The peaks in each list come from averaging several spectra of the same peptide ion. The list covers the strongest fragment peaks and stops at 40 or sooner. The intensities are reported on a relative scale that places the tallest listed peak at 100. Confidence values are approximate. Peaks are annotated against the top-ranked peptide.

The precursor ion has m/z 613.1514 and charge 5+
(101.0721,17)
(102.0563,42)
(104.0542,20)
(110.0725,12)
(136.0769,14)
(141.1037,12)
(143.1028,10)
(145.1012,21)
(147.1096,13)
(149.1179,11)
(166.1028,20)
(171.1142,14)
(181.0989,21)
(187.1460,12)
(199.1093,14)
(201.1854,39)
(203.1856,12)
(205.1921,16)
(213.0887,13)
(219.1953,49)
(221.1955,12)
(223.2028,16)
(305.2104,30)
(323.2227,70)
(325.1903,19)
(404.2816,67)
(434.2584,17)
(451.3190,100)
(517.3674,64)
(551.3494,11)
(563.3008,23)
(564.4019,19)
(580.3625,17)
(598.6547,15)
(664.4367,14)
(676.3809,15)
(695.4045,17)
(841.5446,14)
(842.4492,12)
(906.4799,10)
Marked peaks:
m/z 101.0721: immonium Q
m/z 102.0563: immonium E
m/z 305.2104: cleaved tag
m/z 325.1903: internal PLN
m/z 404.2816: b1
m/z 451.3190: y1
m/z 517.3674: b2
m/z 580.3625: y2
m/z 841.5446: b5
m/z 842.4492: y4
Match: [+304.2054]-VIPLNPDGTLQLETLPTLFDEK[+304.2054] (prob. 90%)
Molecular formula: C126[13C]14H229N31[15N]2O42 | Theoretical neutral mass: 3060.7208 Da | Matched intensity: 40% | Order taken from the database: P3-N5, P6-L18, F19-D20

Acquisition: The sample was sourced from Escherichia coli. Fragmented by HCD.